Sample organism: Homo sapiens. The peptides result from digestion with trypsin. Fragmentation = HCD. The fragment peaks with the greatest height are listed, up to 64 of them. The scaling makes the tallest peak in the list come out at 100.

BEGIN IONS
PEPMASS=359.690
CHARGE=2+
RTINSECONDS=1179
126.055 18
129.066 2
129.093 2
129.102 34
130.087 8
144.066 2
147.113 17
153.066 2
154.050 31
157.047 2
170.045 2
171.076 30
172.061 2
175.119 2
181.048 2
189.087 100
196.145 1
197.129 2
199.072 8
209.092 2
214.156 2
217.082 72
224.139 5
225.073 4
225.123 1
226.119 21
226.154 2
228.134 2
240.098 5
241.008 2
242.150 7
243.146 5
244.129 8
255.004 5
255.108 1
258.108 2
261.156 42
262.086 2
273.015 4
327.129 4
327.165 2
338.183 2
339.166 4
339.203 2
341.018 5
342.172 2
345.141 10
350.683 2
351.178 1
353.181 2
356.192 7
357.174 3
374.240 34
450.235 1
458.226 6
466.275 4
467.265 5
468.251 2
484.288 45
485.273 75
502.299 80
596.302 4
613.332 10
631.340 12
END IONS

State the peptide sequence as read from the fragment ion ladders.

The precursor ion (m/z 359.690, charge 2+) has a neutral mass of 717.365 Da.

y ladder, starting at 19.018 for water plus a proton, read from the C-terminus:
y1 147.113: +128.095 = K
y2 261.156: +114.043 = N
y3 374.240: +113.084 = L/I
y4 502.299: +128.059 = Q
y5 631.340: +129.041 = E
Step from the last y ion to MH+: 87.03 = S

Beginning at a proton (1.007), read the b ions from the N-terminus:
b2 217.082: +216.075 = a gap that could be D + T, or E + S
b3 345.141: +128.059 = Q
b4 458.226: +113.085 = L/I
Gap between the last b ion and the whole peptide (MH+, less water): 242.14 = a gap that could be E + L/I, or K + N

For the matched peptide, SEQLNK, the calculated mass is 717.366 Da. The steps do not tell L from I, so the letters chosen there are not shown by the ladders.

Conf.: 0.99
Fragment matches: {"129.102": "y1-H2O", "130.087": "y1-NH3", "147.113": "y1", "189.087": "a2", "199.072": "b2-H2O", "214.156": "int. QL-CO", "217.082": "b2", "228.134": "int. LN", "240.098": "int. EQ-H2O", "242.150": "int. QL", "243.146": "y2-H2O", "244.129": "y2-NH3", "258.108": "int. EQ", "261.156": "y2", "327.129": "b3-H2O", "345.141": "b3", "350.683": "precursor-H2O 2+", "351.178": "precursor-NH3 2+", "356.192": "int. QLN", "374.240": "y3", "458.226": "b4", "484.288": "y4-H2O", "485.273": "y4-NH3", "502.299": "y4", "613.332": "y5-H2O", "631.340": "y5"}